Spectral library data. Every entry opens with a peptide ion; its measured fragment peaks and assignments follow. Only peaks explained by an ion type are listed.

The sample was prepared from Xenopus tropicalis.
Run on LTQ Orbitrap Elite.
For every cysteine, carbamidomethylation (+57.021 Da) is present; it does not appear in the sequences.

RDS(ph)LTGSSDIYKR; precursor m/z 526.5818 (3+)
466.276  100% y3, 454.239  65% b4-H3PO4, 579.357  47% y4, 175.118  47% y1, 781.410  47% y6
694.388  42% y5, 272.135  34% b2, 901.397  32% b9-H3PO4, 341.158  32% b3-H3PO4, 925.472  27% y8
303.212  24% y2, 612.312  23% b6-H3PO4, 779.302  22% b7-H2O, 136.075  21% imm Y, 635.254  11% b5-H2O
278.147  10% b5-H3PO4^2+, 555.290  8% b5-H3PO4, 290.183  8% y4^2+, 439.133  8% b3, 175.070  8% SS internal
999.368  7% b9, 692.268  7% b6-H2O, 391.210  7% y6^2+, 699.333  6% b7-H3PO4, 613.307  6% b6-H3PO4 13C
112.087  5% imm R-NH3, 157.059  5% SS-H2O internal, 145.059  5% GS internal, 306.659  5% b6-H3PO4^2+
Probability correct: 99%